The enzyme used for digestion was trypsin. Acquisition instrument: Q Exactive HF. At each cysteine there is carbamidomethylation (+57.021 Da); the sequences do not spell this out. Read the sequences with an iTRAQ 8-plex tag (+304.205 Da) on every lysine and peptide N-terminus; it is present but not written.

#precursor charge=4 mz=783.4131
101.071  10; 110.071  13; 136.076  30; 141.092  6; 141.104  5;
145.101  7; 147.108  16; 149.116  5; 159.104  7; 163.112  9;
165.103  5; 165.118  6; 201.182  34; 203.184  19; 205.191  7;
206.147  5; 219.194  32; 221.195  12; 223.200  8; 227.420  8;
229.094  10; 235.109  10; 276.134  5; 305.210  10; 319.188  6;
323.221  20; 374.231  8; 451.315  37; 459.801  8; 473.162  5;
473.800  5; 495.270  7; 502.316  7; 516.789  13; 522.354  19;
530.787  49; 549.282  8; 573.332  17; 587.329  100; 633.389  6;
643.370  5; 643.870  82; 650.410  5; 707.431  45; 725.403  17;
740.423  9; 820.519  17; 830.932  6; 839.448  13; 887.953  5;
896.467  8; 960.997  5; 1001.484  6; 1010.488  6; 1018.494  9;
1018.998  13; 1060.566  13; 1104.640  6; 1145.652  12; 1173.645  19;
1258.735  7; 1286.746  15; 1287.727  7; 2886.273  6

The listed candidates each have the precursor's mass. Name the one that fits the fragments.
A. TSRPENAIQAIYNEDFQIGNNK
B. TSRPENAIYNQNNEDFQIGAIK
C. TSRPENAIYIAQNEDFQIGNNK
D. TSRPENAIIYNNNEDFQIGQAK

D.

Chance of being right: 0.99
Annotation: y1 = 451.315; y2 = 522.354; y3 = 650.410; y4 = 707.431; y5 = 820.519; b6^2 = 495.270; b7 = 1060.566; b7^2 = 530.787; b8 = 1173.645; b8^2 = 587.329; b9 = 1286.746; b9^2 = 643.870; b10^2 = 725.403; b12^2 = 839.448; b13^2 = 896.467; b14^2 = 960.997; b15^2 = 1018.494; y3-NH3 = 633.389; b12-NH3^2 = 830.932; b13-NH3^2 = 887.953; a8 = 1145.652; a9 = 1258.735; internal NN = 229.094; internal FQ = 276.134; internal NNED = 473.162; Q immonium = 101.071; Y immonium = 136.076; tag ion = 305.210; b15^2 isotope = 1018.998